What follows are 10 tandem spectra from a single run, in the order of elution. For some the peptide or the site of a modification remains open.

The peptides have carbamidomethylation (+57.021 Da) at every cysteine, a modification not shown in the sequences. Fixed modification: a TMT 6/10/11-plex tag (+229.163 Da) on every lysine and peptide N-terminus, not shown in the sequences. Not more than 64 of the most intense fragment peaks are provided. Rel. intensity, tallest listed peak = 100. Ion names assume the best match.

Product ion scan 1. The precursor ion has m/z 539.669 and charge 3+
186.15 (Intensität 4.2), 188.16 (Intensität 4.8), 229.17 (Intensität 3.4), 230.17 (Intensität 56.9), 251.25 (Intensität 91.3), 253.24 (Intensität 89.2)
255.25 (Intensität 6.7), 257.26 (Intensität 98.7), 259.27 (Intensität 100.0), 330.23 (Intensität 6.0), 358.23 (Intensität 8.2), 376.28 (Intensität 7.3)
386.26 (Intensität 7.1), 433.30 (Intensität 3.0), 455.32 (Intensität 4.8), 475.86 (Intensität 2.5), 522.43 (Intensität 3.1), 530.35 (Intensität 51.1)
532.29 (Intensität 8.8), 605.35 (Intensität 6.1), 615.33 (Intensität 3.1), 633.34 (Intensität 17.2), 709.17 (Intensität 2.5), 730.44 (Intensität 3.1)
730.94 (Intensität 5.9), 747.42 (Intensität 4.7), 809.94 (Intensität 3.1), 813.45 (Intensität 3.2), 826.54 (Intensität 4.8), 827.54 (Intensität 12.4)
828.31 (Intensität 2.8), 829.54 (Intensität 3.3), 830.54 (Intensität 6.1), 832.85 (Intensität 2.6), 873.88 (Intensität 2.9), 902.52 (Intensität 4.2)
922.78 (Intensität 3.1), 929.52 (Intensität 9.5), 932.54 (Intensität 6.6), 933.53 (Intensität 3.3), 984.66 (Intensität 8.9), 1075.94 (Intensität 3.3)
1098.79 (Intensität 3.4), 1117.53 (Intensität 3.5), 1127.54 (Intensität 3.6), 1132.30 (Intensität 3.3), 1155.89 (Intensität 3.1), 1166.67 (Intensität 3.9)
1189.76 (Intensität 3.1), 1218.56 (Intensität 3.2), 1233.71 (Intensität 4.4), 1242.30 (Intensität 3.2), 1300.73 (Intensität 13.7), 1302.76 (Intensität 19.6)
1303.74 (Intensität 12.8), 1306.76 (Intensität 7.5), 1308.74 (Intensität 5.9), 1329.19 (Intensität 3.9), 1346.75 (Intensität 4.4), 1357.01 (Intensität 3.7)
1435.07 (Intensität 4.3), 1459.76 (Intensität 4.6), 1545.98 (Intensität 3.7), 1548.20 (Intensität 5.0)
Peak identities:
- 230.17: whole tag
- 330.23: a1
- 358.23: b1
- 376.28: y1
- 433.30: y2
- 530.35: y3
- 532.29: b3
- 605.35: a4
- 615.33: b4-H2O
- 633.34: b4
- 984.66: y5
Best hit: QSSTPKPGK, probability 90%
Modified residues: only the fixed ones; Molecular formula: C63[13C]12H128N15[15N]3O20; Backbone bonds with an ion: 6 of 8; Stretches of unproven order: P5-K6

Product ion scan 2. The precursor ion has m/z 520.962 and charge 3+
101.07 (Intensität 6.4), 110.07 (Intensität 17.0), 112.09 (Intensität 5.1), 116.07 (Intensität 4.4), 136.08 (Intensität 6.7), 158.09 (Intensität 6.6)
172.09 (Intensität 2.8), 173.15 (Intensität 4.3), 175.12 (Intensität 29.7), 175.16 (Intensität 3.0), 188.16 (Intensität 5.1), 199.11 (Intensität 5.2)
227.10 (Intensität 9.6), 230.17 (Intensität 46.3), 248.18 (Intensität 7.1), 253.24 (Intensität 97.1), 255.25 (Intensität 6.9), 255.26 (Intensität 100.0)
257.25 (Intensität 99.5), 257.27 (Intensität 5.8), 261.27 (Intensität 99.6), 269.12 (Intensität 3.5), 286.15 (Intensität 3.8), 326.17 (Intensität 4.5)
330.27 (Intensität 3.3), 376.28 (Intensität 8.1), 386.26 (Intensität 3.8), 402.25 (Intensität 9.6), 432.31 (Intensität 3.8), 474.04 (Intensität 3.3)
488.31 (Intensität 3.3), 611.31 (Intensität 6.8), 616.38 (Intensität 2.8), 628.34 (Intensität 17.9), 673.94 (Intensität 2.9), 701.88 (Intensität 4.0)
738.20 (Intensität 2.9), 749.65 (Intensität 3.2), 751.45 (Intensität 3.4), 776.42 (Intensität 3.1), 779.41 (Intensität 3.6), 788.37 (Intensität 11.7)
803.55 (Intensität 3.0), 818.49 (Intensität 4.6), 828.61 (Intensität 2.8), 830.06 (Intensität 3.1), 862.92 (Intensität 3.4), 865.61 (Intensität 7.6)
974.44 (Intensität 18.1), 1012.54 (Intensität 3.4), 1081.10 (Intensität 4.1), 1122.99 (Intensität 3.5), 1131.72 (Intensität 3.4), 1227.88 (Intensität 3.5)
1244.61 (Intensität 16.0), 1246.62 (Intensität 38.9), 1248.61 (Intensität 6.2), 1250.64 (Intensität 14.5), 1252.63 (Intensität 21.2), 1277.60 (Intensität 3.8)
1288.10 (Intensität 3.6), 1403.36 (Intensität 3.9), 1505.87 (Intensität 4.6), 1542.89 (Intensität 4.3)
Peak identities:
- 101.07: Q immonium
- 112.09: R-NH3 immonium
- 158.09: y1-NH3
- 175.12: y1
- 230.17: whole tag
- 286.15: y2-NH3
- 402.25: y3
- 611.31: y5-NH3
- 628.34: y5
- 788.37: y6
- 974.44: y7
Best hit: KWCPEVQR, probability 90%
Modified residues: only the fixed ones; Molecular formula: C64[13C]8H115N17[15N]2O17S; Backbone bonds with an ion: 5 of 7; Stretches of unproven order: P4-E5, V6-Q7

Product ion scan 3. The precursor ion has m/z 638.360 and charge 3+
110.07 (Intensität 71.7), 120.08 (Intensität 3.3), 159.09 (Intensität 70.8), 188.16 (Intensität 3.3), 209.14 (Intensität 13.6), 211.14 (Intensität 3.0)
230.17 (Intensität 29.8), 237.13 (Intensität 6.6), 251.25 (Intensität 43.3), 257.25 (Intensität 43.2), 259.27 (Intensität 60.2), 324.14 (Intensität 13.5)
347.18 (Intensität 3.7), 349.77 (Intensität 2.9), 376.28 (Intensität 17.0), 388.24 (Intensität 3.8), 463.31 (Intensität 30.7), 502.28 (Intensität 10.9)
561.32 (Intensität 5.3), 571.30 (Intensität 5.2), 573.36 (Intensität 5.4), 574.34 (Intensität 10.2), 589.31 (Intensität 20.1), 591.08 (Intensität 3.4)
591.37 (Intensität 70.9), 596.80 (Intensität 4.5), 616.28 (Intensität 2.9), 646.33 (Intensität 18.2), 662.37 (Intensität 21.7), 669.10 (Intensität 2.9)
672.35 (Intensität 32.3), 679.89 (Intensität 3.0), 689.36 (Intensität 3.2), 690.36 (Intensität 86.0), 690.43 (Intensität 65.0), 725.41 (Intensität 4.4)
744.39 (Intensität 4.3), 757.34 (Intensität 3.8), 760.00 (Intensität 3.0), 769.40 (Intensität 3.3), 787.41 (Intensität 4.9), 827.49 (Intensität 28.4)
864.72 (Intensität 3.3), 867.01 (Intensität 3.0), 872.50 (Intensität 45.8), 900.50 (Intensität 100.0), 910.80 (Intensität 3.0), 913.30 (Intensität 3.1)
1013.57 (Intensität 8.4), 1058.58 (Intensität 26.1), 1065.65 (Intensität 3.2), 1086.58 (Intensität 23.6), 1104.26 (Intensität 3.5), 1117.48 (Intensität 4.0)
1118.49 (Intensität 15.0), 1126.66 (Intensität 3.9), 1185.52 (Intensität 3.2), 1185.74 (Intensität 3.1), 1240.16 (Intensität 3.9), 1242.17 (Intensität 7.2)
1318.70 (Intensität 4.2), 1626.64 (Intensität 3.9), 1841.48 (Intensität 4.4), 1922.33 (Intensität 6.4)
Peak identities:
- 110.07: H immonium
- 159.09: W immonium
- 209.14: int HV-CO
- 211.14: int PL
- 230.17: whole tag
- 237.13: int HV
- 324.14: int WH
- 376.28: y1
- 388.24: b2
- 463.31: y2
- 502.28: b4
- 561.32: a5
- 571.30: b5-H2O
- 573.36: y3-H2O
- 574.34: y3-NH3
- 589.31: b5
- 591.37: y3
- 662.37: a6
- 672.35: b6-H2O
- 690.36: b6
- 690.43: y4
- 769.40: b13^2
- 787.41: b7
- 827.49: y5
- 872.50: a8
- 900.50: b8
- 1013.57: y6
- 1058.58: a9
- 1086.58: b9
- 1126.66: y7
Best hit: GTGGSTPLWHVQSK, probability 99%
Modified residues: only the fixed ones; Molecular formula: C80[13C]8H139N21[15N]2O24; Backbone bonds with an ion: 11 of 13; Stretches of unproven order: G1-T2

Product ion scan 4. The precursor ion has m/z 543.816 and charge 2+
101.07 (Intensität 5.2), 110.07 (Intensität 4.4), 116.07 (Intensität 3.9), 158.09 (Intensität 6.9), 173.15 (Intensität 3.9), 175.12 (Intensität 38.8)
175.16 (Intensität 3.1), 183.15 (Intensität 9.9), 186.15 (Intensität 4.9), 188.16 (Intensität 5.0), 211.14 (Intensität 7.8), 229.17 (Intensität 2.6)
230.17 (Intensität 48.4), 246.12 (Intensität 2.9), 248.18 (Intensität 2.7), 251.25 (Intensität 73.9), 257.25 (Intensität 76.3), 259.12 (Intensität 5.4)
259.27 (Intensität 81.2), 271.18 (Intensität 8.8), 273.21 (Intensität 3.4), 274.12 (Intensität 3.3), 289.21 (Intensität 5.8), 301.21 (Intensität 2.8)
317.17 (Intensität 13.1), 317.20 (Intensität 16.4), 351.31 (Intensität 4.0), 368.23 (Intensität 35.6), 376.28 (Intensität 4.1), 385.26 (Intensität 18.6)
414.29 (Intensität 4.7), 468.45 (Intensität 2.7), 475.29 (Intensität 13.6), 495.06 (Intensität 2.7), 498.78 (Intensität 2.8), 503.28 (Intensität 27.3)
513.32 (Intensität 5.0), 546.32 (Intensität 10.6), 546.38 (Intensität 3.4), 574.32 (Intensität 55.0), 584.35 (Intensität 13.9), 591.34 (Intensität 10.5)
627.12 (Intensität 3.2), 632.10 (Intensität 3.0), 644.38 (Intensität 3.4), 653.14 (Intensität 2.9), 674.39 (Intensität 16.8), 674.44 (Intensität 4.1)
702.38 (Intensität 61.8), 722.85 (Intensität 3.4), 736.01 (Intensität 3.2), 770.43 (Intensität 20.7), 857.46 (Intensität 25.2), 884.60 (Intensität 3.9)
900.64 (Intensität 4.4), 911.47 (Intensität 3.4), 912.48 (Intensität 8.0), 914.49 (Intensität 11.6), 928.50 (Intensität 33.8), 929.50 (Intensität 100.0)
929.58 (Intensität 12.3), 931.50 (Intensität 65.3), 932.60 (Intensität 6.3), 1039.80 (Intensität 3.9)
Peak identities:
- 101.07: Q immonium
- 158.09: y1-NH3
- 175.12: y1
- 230.17: whole tag
- 271.18: y2-NH3
- 289.21: a1
- 317.20: b1
- 368.23: y3-NH3
- 385.26: y3
- 475.29: a2
- 503.28: b2
- 513.32: y4
- 546.32: a3
- 574.32: b3
- 584.35: y5
- 674.39: a4
- 702.38: b4
- 770.43: y6
Best hit: SWAQPLR, probability 95%
Modified residues: only the fixed ones; Molecular formula: C47[13C]4H80N13[15N]O12; Backbone bonds with an ion: 5 of 6; Stretches of unproven order: P5-L6

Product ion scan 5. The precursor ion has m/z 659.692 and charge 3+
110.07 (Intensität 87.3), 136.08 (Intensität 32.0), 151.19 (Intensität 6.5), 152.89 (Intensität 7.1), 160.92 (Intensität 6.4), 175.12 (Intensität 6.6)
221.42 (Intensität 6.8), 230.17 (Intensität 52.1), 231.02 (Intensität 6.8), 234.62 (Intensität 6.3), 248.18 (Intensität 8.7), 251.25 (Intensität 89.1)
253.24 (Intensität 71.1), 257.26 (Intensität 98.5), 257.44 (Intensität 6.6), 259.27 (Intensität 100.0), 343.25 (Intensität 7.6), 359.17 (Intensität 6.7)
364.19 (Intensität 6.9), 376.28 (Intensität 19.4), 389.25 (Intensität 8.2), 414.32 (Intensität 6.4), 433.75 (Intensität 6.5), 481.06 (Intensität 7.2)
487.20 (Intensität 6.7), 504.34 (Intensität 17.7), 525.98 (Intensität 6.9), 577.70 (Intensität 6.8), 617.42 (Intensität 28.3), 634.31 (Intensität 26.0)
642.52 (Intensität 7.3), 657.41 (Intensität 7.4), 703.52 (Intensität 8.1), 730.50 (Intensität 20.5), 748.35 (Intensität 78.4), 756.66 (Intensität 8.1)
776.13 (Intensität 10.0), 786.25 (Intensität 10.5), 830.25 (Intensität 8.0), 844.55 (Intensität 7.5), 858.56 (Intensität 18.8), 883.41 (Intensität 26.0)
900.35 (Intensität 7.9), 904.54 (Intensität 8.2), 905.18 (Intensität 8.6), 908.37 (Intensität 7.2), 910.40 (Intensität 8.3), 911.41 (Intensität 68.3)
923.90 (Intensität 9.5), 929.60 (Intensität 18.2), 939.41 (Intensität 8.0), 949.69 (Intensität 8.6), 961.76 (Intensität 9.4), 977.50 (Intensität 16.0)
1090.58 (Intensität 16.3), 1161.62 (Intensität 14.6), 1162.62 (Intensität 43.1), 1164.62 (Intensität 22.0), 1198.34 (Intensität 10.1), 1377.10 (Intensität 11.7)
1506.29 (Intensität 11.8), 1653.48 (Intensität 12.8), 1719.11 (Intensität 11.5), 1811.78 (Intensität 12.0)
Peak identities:
- 110.07: H immonium
- 136.08: Y immonium
- 230.17: whole tag
- 376.28: y1
- 504.34: y2
- 617.42: y3
- 634.31: b4
- 730.50: y4
- 748.35: b5
- 858.56: y5
- 883.41: a6
- 911.41: b6
- 929.60: y6
Best hit: ESGMNYHAQILQK, probability 99%
Modified residues: only the fixed ones; Molecular formula: C81[13C]8H143N21[15N]2O25S; Backbone bonds with an ion: 9 of 12; Stretches of unproven order: E1-M4

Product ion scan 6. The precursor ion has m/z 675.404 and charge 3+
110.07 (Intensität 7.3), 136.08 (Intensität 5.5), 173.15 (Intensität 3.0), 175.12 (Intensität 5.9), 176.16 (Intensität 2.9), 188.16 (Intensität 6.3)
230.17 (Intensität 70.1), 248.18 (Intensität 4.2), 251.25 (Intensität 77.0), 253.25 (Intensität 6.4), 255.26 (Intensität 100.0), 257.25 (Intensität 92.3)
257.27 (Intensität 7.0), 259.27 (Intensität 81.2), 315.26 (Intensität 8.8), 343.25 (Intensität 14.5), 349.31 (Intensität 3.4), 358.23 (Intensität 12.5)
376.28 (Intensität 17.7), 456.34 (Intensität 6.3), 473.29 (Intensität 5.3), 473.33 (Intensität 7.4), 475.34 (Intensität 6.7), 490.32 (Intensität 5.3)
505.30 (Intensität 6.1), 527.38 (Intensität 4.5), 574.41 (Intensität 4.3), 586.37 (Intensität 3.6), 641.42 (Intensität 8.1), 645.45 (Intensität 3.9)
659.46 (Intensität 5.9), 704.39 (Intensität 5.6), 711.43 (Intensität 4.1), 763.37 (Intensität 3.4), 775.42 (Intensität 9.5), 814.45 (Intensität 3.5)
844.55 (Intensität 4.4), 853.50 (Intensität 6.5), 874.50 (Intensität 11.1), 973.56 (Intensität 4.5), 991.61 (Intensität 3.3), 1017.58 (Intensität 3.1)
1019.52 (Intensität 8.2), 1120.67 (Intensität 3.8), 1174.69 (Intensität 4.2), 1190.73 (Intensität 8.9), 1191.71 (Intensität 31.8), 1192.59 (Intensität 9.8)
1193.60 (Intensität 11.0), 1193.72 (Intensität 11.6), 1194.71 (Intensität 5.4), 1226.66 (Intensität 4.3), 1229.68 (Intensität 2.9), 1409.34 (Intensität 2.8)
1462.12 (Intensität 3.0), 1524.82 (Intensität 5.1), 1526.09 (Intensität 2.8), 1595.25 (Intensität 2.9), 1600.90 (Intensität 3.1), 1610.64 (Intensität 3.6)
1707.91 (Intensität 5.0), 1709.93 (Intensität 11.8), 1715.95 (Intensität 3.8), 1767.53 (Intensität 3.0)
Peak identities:
- 136.08: Y immonium
- 230.17: whole tag
- 315.26: a1
- 343.25: b1
- 376.28: y1
- 456.34: b2
- 527.38: b3
- 641.42: b4
- 814.45: y5
- 853.50: b6
- 1193.72: b7-NH3
Best hit: LIANPDKTSSYK, probability 90%
Modified residues: only the fixed ones; Molecular formula: C83[13C]12H157N18[15N]3O26; Backbone bonds with an ion: 7 of 11; Stretches of unproven order: P5-D6, T8-Y11

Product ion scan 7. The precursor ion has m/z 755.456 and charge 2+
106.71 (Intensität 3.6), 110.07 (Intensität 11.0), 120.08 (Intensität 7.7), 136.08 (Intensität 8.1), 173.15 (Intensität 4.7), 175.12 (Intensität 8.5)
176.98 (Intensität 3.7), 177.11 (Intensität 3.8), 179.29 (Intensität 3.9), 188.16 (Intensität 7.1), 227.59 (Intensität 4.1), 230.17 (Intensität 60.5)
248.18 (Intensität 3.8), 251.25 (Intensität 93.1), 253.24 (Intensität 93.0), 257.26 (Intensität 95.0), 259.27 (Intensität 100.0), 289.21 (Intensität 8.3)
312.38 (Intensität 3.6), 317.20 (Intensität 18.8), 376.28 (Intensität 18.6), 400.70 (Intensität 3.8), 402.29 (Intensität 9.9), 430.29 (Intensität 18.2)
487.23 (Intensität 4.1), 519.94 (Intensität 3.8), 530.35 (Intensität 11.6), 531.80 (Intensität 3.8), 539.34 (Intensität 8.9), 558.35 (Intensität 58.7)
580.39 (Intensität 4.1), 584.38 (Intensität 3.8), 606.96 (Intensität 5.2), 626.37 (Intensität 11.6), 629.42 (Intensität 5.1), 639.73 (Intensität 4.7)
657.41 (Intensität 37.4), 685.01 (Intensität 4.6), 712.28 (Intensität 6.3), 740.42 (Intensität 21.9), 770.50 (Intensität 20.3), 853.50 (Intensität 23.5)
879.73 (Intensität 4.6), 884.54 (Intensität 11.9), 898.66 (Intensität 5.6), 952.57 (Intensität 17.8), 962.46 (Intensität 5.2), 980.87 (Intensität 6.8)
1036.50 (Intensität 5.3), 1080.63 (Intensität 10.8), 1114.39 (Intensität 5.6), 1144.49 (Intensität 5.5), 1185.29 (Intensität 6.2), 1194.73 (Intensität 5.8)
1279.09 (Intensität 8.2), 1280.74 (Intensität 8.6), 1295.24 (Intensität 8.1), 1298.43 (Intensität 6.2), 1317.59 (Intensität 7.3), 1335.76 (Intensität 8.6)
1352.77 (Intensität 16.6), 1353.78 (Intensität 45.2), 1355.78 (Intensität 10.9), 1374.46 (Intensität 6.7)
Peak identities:
- 136.08: Y immonium
- 230.17: whole tag
- 289.21: a1
- 317.20: b1
- 376.28: y1
- 402.29: a2
- 430.29: b2
- 530.35: a3
- 539.34: y2
- 558.35: b3
- 626.37: y3
- 629.42: a4
- 657.41: b4
- 740.42: y4
- 770.50: b5
- 853.50: y5
- 884.54: b6
- 952.57: y6
- 1080.63: y7
Best hit: SLQVLNSYK, probability 99%
Modified residues: only the fixed ones; Molecular formula: C63[13C]8H118N14[15N]2O19; Backbone bonds with an ion: 8 of 8; Stretches of unproven order: none

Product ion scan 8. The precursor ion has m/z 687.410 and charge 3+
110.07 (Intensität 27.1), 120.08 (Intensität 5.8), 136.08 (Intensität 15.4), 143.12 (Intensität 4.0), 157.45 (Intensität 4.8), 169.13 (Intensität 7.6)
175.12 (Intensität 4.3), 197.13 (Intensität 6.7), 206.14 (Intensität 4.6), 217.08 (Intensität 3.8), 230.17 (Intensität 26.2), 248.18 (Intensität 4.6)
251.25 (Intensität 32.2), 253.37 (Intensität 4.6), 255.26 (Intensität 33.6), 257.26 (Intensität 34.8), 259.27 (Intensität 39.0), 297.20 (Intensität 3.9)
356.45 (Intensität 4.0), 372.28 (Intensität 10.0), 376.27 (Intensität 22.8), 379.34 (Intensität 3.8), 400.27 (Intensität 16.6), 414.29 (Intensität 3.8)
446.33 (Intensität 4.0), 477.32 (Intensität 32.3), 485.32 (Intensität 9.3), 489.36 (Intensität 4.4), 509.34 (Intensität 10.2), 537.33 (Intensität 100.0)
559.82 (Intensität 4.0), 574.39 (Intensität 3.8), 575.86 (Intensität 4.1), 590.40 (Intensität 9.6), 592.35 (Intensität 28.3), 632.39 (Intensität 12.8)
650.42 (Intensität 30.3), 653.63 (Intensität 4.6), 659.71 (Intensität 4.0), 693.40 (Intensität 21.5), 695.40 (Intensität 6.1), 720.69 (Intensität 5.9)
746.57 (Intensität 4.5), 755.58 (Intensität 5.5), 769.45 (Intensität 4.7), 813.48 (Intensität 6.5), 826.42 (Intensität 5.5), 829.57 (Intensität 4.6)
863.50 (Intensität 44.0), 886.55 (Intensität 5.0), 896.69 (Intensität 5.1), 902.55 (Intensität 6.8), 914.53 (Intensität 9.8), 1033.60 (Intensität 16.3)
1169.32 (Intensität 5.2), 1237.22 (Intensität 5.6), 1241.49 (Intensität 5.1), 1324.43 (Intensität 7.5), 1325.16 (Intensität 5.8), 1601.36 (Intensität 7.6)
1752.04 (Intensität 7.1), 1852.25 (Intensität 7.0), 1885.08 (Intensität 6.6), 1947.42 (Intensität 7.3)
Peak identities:
- 110.07: H immonium
- 136.08: Y immonium
- 217.08: int TD
- 230.17: whole tag
- 372.28: a2
- 376.27: y1
- 400.27: b2
- 477.32: y2
- 509.34: a3
- 537.33: b3
- 592.35: y3
- 650.42: b4
- 693.40: y4
- 813.48: b5
- 863.50: y6
- 914.53: b6
- 1033.60: y8
Best hit: GIHIYTIGIGLTDTK, probability 99%
Modified residues: only the fixed ones; Molecular formula: C89[13C]8H160N20[15N]2O26; Backbone bonds with an ion: 11 of 14; Stretches of unproven order: G1-I2, G8-I9, G10-L11
Probably mixed in: ALAFHPVEPVLLTASEDHTLK/4 at m/z 687.39, with b3 485.32, y2 489.36, y3 590.40, b4 632.39, b5 769.45

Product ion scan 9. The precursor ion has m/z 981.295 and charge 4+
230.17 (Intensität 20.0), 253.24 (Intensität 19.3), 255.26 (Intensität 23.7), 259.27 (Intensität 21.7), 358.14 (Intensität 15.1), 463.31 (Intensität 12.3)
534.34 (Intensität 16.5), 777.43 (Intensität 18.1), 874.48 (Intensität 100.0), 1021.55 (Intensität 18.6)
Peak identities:
- 230.17: whole tag
- 358.14: int PME
- 463.31: y2
- 534.34: y3
- 777.43: y6
- 874.48: y7
- 1021.55: y8
Best hit: SKVDVQYAGKPVPGSPFPMEVFPGADASK, probability 60%; or something else, probability 40%

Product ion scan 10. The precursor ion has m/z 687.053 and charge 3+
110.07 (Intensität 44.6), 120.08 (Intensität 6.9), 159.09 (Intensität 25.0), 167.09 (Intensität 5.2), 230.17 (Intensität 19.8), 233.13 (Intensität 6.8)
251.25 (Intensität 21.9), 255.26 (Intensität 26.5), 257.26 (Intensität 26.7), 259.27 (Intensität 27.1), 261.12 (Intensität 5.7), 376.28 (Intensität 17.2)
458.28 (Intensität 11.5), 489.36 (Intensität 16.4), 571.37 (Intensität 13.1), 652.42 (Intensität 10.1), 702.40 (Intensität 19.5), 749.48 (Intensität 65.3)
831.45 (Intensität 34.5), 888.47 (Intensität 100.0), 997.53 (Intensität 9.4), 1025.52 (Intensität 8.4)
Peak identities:
- 110.07: H immonium
- 159.09: W immonium
- 230.17: whole tag
- 233.13: int PY-CO
- 261.12: int PY
- 376.28: y1
- 458.28: b2
- 489.36: y2
- 571.37: b3
- 652.42: y3
- 702.40: b4
- 749.48: y4
- 831.45: b5
- 888.47: b6
- 997.53: a7
- 1025.52: b7
Best hit: LDLMEGHWVPYLK, probability 99%
Modified residues: only the fixed ones; Molecular formula: C92[13C]8H153N19[15N]2O23S; Backbone bonds with an ion: 10 of 12; Stretches of unproven order: L1-D2, W8-V9

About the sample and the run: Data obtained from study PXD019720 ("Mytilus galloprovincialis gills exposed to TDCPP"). Material from Mytilus galloprovincialis was analysed. Sample details: run type: fraction series; material: gills; mixed conditions: control, solvent control (acetone) and TDCPP 10 µg/L at 7 and 28 days; extract: high pH reversed-phase peptide fraction; fraction: fraction 7. The protease used was trypsin. Data acquired on LTQ Orbitrap Elite.